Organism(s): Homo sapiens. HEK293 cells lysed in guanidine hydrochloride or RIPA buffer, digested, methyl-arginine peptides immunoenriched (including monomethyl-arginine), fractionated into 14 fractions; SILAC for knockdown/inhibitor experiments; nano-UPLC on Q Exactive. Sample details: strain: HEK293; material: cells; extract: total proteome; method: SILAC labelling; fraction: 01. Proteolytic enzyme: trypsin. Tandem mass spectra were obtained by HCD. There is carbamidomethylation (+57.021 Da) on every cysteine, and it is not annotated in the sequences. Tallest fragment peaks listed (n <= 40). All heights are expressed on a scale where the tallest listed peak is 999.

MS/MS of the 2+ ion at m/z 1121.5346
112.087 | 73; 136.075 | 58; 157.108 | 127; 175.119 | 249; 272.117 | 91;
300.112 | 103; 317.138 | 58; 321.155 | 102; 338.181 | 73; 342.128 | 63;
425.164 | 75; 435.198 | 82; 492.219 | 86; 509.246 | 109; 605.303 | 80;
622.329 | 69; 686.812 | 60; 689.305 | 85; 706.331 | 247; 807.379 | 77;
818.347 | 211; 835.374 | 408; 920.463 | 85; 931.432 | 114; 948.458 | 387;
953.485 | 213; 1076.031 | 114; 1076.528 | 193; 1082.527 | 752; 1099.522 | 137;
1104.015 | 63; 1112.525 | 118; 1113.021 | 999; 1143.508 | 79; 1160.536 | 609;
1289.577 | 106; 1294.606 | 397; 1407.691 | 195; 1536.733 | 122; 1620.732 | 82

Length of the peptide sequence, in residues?
Length: 18 residues.

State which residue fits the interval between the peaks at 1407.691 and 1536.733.
The residue matching the gap of 129.042 is glutamate (E), residue mass 129.043.

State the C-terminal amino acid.
Arginine (R).

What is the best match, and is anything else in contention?
1. RCFIEEIPDETMVIGNYR, probability 99%

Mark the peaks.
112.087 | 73 immonium R-NH3; 136.075 | 58 immonium Y; 157.108 | 127 y1-H2O; 175.119 | 249 y1; 272.117 | 91 ?;
300.112 | 103 b2-NH3; 317.138 | 58 b2; 321.155 | 102 y2-NH3; 338.181 | 73 y2; 342.128 | 63 int PDE;
425.164 | 75 ?; 435.198 | 82 y3-NH3; 492.219 | 86 y4-NH3; 509.246 | 109 y4; 605.303 | 80 y5-NH3;
622.329 | 69 y5; 686.812 | 60 b11-H2O 2+; 689.305 | 85 b5-NH3; 706.331 | 247 b5; 807.379 | 77 a6;
818.347 | 211 b6-NH3; 835.374 | 408 b6; 920.463 | 85 a7; 931.432 | 114 b7-NH3; 948.458 | 387 b7;
953.485 | 213 y8; 1076.031 | 114 ?; 1076.528 | 193 ?; 1082.527 | 752 y9; 1099.522 | 137 ?;
1104.015 | 63 ?; 1112.525 | 118 parent-H2O 2+; 1113.021 | 999 parent-NH3 2+; 1143.508 | 79 b9-NH3; 1160.536 | 609 b9;
1289.577 | 106 b10; 1294.606 | 397 y11; 1407.691 | 195 y12; 1536.733 | 122 y13; 1620.732 | 82 b13

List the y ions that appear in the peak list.
y1, y2, y4, y5, y8, y9, y11, y12 and y13.

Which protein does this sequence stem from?
Transmembrane emp24 domain-containing protein 4 (TMED4, Q7Z7H5), residues 40 to 57.

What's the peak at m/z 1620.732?
The signal at m/z 1620.732 is annotated b13: the first 13 residues (RCFIEEIPDETMV), charge 1+.

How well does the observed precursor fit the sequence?
By calculation the m/z is 1121.5352, which means an error of -0.5 ppm.